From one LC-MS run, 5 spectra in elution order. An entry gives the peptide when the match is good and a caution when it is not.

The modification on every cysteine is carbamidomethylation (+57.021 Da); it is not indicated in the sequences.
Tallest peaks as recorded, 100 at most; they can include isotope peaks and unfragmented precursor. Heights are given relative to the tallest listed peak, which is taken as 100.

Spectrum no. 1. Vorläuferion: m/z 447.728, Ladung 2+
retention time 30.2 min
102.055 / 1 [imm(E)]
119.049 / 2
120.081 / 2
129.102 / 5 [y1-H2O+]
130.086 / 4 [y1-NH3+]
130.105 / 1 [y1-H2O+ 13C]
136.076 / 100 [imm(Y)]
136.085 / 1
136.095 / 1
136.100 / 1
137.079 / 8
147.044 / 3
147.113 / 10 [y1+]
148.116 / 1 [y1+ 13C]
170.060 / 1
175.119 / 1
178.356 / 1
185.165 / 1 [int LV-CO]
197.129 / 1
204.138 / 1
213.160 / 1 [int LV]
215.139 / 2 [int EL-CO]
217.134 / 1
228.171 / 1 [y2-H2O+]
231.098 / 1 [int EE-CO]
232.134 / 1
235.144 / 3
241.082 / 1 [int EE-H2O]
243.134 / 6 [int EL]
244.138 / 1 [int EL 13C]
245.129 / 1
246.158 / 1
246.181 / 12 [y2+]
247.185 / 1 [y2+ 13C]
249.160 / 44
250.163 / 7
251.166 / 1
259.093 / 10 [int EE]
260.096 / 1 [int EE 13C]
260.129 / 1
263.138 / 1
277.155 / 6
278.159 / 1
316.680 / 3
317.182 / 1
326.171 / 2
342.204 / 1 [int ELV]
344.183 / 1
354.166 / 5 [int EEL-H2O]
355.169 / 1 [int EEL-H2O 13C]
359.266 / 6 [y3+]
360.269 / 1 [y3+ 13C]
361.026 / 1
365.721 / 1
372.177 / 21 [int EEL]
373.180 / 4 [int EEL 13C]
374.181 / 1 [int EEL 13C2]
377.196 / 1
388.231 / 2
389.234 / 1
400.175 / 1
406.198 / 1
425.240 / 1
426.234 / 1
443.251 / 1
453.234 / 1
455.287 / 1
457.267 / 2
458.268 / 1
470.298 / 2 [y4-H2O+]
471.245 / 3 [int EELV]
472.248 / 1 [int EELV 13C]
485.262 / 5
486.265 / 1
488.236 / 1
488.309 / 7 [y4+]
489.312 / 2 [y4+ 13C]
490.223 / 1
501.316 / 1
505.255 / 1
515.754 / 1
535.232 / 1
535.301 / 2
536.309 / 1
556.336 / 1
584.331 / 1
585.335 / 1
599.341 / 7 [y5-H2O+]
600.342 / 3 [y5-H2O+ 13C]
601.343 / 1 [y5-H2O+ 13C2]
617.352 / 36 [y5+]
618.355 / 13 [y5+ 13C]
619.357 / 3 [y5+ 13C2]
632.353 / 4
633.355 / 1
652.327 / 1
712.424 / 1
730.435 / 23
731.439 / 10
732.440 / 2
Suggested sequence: YNEELVK, probability 90%
Cleavages seen: 5 of 6

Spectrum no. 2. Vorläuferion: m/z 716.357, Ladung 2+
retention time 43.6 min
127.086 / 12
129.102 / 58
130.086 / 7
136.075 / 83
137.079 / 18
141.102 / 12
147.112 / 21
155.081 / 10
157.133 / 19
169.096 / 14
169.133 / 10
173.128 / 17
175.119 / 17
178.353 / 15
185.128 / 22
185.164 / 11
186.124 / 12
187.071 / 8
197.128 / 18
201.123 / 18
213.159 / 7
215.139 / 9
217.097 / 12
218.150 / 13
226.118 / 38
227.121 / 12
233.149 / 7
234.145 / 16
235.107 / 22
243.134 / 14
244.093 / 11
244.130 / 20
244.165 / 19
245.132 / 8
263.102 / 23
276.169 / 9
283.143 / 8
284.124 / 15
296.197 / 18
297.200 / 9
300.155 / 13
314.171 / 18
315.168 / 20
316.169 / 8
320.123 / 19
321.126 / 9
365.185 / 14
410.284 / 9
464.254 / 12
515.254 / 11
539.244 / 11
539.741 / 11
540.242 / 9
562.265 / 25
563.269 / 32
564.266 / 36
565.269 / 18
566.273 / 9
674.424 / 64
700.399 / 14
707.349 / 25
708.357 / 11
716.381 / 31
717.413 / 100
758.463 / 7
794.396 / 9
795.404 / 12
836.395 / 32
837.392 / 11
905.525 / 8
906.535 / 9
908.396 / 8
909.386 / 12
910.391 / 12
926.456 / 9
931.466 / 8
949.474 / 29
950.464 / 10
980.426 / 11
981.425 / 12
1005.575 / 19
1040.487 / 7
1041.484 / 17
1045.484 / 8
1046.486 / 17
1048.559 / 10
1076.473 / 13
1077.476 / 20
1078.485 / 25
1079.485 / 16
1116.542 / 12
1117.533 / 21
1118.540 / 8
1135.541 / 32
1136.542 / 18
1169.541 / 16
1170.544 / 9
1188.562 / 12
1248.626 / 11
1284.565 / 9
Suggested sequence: unknown
Part of the spectrum fits: ALLGEIEGTCITR/2 at m/z 716.88, with y1+ 175.12, b2+ 185.13, y2+ 276.17, y6+ 707.35, y7+ 836.40, y8+ 949.47, y10+ 1135.54, y11+ 1248.63

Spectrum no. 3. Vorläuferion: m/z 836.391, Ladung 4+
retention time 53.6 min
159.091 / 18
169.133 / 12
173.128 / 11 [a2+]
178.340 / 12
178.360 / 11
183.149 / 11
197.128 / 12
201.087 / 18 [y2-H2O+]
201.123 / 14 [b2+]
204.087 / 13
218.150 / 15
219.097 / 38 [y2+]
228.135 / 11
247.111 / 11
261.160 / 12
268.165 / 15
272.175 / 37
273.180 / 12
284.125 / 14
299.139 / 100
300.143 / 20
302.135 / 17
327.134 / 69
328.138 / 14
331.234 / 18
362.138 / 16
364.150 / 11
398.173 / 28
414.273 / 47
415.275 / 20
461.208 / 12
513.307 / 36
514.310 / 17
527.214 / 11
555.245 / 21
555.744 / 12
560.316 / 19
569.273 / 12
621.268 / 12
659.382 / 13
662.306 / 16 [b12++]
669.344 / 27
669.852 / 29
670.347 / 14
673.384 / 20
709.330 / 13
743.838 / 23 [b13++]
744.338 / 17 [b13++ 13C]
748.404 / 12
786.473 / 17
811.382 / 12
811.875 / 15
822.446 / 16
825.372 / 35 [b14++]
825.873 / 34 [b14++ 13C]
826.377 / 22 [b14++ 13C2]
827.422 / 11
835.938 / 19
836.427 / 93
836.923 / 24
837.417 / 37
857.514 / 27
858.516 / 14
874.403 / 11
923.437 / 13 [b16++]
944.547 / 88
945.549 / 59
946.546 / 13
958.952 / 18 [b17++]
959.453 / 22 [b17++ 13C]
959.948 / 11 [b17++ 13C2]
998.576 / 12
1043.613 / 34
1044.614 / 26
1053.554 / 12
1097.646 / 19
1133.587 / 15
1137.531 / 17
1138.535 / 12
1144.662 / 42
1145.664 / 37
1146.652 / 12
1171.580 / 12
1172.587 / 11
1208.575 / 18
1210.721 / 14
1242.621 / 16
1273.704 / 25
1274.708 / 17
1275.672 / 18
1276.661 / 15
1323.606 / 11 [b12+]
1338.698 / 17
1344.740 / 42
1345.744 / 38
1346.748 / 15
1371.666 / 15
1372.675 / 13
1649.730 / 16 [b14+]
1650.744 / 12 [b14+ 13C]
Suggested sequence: LSGDDVGELHYHYYPVAPITAEHVMEEAAE, probability 60% / something else, probability 40%

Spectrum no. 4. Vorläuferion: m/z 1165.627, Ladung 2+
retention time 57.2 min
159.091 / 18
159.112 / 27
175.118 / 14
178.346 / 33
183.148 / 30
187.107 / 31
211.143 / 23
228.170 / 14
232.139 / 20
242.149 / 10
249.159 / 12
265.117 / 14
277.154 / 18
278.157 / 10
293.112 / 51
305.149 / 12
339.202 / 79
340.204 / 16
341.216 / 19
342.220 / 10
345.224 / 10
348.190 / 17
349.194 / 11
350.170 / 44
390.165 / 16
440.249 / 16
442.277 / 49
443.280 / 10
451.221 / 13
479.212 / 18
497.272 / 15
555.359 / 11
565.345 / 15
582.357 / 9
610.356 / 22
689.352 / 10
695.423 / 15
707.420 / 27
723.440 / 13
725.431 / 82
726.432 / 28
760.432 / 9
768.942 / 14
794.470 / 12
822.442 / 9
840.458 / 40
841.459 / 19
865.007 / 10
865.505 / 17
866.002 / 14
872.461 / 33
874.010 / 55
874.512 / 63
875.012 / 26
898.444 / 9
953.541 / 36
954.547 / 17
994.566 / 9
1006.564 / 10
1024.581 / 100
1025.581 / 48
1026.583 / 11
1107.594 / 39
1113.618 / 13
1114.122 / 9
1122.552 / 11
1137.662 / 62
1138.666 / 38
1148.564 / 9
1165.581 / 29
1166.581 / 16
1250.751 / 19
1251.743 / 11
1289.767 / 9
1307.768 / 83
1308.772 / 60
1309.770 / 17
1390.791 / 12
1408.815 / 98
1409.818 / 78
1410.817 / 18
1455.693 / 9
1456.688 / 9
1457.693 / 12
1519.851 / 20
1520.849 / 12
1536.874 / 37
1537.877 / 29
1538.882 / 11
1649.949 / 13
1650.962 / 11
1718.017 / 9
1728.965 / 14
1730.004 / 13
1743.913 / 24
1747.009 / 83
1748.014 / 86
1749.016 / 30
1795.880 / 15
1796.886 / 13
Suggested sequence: no confident match

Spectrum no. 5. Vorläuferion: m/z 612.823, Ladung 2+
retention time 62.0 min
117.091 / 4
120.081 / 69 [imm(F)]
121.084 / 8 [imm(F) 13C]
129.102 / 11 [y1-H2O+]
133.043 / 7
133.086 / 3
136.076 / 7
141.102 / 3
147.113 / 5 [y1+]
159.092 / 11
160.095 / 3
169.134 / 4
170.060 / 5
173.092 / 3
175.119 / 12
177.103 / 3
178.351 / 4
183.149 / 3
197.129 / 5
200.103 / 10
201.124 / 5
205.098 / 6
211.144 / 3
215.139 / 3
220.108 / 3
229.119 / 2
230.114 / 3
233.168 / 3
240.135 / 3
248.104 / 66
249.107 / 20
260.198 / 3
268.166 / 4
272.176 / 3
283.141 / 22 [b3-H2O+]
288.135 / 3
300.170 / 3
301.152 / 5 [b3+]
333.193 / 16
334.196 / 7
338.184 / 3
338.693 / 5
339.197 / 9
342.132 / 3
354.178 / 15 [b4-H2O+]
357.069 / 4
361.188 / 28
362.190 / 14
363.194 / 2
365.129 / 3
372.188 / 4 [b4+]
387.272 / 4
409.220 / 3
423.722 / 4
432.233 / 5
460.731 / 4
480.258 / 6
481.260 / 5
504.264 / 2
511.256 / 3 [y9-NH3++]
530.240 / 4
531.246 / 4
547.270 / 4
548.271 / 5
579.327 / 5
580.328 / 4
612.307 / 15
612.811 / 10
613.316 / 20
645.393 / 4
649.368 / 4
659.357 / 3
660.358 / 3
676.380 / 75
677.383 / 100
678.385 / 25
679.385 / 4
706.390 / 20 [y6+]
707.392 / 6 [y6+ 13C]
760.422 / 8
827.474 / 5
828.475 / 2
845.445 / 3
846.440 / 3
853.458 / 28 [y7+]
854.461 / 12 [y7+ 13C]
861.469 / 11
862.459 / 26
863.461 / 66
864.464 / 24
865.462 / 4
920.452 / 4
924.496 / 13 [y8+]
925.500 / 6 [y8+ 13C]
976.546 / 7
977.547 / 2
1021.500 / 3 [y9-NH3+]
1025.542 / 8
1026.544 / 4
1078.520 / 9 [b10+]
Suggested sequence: SVNAFDMKGKK, probability 30% / something else, probability 70%

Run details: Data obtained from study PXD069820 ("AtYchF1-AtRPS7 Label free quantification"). organism=Arabidopsis thaliana. Experimental condition: material: whole seedlings; time: 11 days old. Protein digestion was performed with trypsin. Tandem mass spectra were obtained on Orbitrap Fusion Lumos by means of HCD fragmentation.